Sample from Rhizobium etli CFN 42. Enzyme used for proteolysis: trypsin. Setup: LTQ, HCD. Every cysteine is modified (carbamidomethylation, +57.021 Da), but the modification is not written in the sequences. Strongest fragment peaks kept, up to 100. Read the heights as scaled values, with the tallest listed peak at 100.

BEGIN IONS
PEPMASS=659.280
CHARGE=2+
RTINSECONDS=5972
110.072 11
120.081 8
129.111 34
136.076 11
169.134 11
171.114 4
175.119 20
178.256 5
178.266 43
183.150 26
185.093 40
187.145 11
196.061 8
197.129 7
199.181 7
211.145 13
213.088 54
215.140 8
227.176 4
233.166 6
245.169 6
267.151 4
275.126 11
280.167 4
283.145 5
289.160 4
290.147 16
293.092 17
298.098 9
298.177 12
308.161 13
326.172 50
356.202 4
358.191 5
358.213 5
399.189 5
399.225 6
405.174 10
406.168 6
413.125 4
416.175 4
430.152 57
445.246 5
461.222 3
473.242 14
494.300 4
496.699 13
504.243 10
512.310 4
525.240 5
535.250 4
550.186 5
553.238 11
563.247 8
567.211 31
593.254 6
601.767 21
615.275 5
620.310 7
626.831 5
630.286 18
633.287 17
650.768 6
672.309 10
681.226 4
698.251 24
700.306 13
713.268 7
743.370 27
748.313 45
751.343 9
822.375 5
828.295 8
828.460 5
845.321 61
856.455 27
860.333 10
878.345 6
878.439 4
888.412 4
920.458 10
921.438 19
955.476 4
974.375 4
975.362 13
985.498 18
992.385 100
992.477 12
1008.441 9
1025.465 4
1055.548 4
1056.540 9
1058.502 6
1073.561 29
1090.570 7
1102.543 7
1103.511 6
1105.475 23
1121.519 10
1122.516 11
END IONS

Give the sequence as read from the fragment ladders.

Neutral precursor mass: 1316.545 Da, from m/z 659.280 at charge 2+.

Here is the y series, read from the C-terminus and starting from water plus a proton (19.018):
y2 293.092: +274.074 = a gap that could be C(+57.02) + N
y3 430.152: +137.060 = H
y4 567.211: +137.059 = H
y5 698.251: +131.040 = M
y6 845.321: +147.070 = F
y7 992.385: +147.064 = F
y8 1105.475: +113.090 = L/I
MH+ minus the last y ion: 212.08 = a gap that could be D + P

b series, N-terminal end first, starting from the mass of a proton (1.007):
b2 213.088: +212.081 = a gap that could be D + P
b3 326.172: +113.084 = L/I
b4 473.242: +147.070 = F
b5 620.310: +147.068 = F
b7 888.412: +268.102 = a gap that could be H + M
b8 1025.465: +137.053 = H
Last b ion to MH+ minus water: 274.08 = a gap that could be C(+57.02) + N

The steps fix [212.081]LFFMHH[274.074], where a mass stands for residues that they leave open. Mass does not tell L from I, so L stands for either.

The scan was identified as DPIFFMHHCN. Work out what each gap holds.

- DP: calculated 212.080, observed 212.081
- C[Carbamidomethyl]N: calculated 274.074, observed 274.074
The peptide's calculated mass is 1316.543 Da.

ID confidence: near certain
Annotation: {"110.07": "immonium H", "120.08": "immonium F", "183.15": "internal PI-CO", "185.09": "a2", "211.15": "internal PI", "213.09": "b2", "275.13": "internal HH", "293.09": "y2", "298.10": "internal HC", "298.18": "a3", "308.16": "b3-H2O", "326.17": "b3", "358.21": "internal PIF", "406.17": "internal MHH", "413.13": "y3-NH3", "416.18": "internal FMH", "430.15": "y3", "445.25": "a4", "473.24": "b4", "496.70": "y7++", "550.19": "y4-NH3", "553.24": "y8++", "563.25": "internal FFMH", "567.21": "y4", "593.25": "b9++", "601.77": "y9++", "620.31": "b5", "650.77": "precursor-NH3++", "681.23": "y5-NH3", "698.25": "y5", "828.30": "y6-NH3", "845.32": "y6", "888.41": "b7", "975.36": "y7-NH3", "992.39": "y7", "1025.47": "b8", "1105.48": "y8"}